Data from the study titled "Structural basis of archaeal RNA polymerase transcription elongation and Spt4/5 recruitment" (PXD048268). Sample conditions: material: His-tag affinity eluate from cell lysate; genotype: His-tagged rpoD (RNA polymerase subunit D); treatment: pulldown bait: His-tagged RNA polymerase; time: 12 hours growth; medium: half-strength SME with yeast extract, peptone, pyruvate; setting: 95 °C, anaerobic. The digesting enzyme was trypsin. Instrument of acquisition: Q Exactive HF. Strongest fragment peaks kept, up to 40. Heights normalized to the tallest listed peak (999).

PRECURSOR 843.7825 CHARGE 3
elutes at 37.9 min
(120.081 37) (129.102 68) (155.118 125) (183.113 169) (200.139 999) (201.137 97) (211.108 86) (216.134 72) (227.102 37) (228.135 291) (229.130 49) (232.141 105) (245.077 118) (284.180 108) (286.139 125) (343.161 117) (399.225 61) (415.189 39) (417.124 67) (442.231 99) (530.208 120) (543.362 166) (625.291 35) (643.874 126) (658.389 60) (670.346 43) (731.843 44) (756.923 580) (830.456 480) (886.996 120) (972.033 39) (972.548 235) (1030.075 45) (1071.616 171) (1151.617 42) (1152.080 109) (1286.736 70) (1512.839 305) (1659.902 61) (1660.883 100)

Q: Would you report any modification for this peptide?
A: No, none to report.

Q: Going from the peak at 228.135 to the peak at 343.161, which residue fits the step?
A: The gap amounts to 115.026; the matching residue is aspartate (D) at residue mass 115.027.

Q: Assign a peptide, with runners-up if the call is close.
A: NLDEDGLIFPESKVEGKDVLVGR
Est. probability: 0.99
Not ruled out: n/a

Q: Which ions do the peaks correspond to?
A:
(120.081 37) [imm F] (129.102 68) [n/a] (155.118 125) [n/a] (183.113 169) [n/a] (200.139 999) [a2] (201.137 97) [n/a] (211.108 86) [b2-NH3] (216.134 72) [SK internal] (227.102 37) [PE internal] (228.135 291) [b2] (229.130 49) [n/a] (232.141 105) [y2] (245.077 118) [DE internal] (284.180 108) [n/a] (286.139 125) [DGL internal] (343.161 117) [b3] (399.225 61) [DGLI internal] (415.189 39) [n/a] (417.124 67) [DEDG internal] (442.231 99) [PESK internal] (530.208 120) [n/a] (543.362 166) [y5] (625.291 35) [n/a] (643.874 126) [y12(2+)] (658.389 60) [y6] (670.346 43) [n/a] (731.843 44) [n/a] (756.923 580) [y14(2+)] (830.456 480) [y15(2+)] (886.996 120) [y16(2+)] (972.033 39) [n/a] (972.548 235) [y9] (1030.075 45) [n/a] (1071.616 171) [y10] (1151.617 42) [n/a] (1152.080 109) [n/a] (1286.736 70) [y12] (1512.839 305) [y14] (1659.902 61) [y15] (1660.883 100) [n/a]

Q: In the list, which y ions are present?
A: y2, y5, y6, y9, y10, y12, y14, y15 and y16.

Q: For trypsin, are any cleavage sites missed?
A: Cleavage did not occur after K13 and K17; the total is 2.

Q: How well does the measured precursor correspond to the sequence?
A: The calculated m/z comes out at 843.7780, for an error of +5.3 ppm.